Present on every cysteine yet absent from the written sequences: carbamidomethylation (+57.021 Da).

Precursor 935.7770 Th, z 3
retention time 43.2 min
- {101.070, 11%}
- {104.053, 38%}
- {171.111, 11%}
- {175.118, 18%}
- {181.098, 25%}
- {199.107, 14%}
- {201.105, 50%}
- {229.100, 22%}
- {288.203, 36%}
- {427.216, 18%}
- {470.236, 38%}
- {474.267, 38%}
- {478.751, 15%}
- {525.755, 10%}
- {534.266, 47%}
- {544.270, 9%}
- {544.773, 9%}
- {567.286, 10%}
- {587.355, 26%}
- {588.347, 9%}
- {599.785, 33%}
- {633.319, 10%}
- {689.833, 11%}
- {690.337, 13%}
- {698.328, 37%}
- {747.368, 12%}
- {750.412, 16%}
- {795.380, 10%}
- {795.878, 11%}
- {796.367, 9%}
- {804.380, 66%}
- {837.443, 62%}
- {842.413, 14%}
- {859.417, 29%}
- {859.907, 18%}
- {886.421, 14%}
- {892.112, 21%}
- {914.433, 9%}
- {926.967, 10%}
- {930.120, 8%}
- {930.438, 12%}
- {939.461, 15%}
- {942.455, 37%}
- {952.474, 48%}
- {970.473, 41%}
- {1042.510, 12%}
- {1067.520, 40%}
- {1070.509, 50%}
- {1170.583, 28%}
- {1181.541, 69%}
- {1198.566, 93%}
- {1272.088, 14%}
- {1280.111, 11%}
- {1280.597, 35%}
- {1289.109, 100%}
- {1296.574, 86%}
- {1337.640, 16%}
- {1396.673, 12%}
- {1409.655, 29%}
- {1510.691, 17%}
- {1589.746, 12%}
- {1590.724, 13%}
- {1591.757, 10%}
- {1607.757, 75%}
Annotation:
ion	m/z
imm(Q)	101.070
imm(M)	104.053
int(LG)	171.111
y1	175.118
int(PT-H2O)	181.098
int(PT)	199.107
a2	201.105
b2	229.100
y2	288.203
int(PTLD)	427.216
int(PTRD)	470.236
y4	474.267
int(PPTRD)	567.286
y5	587.355
b10++	599.785
b12-H2O++	689.833
b12-H2O++ isotope	690.337
b6	698.328
y6	750.412
b7	795.380
y14++	804.380
y7	837.443
y15-NH3++	859.907
b8	942.455
y8	952.474
a9	1042.510
b9	1070.509
y10	1181.541
b10	1198.566
y22-H2O++	1280.111
y22-NH3++	1280.597
y22++	1289.109
y11	1296.574
y23++	1337.640
b12	1396.673
y12	1409.655
y13	1510.691
y14-H2O	1589.746
y14-NH3	1590.724
y14	1607.757
Matches:
1) MPPTRDPFQQPTLDNDDSYLGELR 0.99
PTMs: none | Monoisotopic mass: 2804.3076 Da | Matched intensity: 77%

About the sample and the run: The sample: run type: standard. Fragmentation method: HCD. Sample: chemically synthesised peptides.